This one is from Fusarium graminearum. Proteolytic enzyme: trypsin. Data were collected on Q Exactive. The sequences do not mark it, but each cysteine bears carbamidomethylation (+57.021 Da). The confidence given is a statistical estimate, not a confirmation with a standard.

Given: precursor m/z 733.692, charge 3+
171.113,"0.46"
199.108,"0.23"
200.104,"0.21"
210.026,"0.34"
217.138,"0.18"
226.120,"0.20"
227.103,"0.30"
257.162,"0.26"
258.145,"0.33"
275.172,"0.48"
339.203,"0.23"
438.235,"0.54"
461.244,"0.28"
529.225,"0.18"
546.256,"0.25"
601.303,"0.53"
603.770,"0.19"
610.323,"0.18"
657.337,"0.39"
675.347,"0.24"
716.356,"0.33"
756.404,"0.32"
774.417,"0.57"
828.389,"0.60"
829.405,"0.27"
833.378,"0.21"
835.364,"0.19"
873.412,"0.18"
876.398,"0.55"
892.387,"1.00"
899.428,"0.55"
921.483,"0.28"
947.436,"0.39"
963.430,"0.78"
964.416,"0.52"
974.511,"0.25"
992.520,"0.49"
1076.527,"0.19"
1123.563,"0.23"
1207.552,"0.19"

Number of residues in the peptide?
20 residues in total.

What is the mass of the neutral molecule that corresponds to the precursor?
Mass (neutral) 2198.054 Da, computed as (m/z − 1.00728) × 3.

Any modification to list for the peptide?
Modified: yes (oxidation on M16).

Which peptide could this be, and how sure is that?
VAAQGFTVFAMLAGSM[+15.9949]YYQK [99%]

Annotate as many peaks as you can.
171.113	b2
200.104	int(AQ)
257.162	y2-H2O
258.145	y2-NH3
275.172	y2
438.235	y3
601.303	y4
657.337	b7-H2O
675.347	b7
756.404	b8-H2O
774.417	b8
828.389	y7-CH4SO
835.364	y6
892.387	y7
899.428	y8-CH4SO
921.483	b9
963.430	y8
974.511	b10-H2O
992.520	b10
1123.563	b11
1207.552	y10

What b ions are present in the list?
b2, b7, b8, b9, b10 and b11.

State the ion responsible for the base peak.
Identity of m/z 892.387: y7 - the last 7 residues (GSMYYQK), charge 1+.

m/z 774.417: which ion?
m/z 774.417 is assigned as b8, that is, the first 8 residues (VAAQGFTV), charge 1+.

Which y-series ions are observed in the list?
y2, y3, y4, y6, y7, y8 and y10.